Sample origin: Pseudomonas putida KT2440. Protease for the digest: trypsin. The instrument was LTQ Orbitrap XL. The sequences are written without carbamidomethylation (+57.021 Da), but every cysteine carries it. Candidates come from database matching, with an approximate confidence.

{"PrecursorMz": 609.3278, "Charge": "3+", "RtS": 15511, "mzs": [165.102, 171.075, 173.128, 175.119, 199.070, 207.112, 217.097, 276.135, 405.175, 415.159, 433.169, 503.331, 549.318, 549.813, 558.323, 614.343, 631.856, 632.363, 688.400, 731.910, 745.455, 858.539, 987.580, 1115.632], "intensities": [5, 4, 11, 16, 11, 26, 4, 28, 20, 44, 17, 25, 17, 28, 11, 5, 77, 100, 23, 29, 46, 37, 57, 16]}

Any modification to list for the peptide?
No.

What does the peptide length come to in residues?
It contains 15 residues.

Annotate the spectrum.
[(175.119, "y1"), (199.070, "b2-H2O"), (276.135, "internal FQ"), (405.175, "internal FQE"), (433.169, "b4-H2O"), (503.331, "y4"), (549.318, "y9-H2O²⁺"), (549.813, "y9-NH3²⁺"), (558.323, "y9²⁺"), (631.856, "y10²⁺"), (632.363, "y10²⁺+i"), (688.400, "y11²⁺"), (731.910, "y12²⁺"), (745.455, "y6"), (858.539, "y7"), (987.580, "y8"), (1115.632, "y9")]

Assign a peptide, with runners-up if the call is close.
ESFSLFQELLESIKR - 99%

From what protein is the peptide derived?
Protein translocase subunit SecA (secA, Q88N69), residues 806 to 820.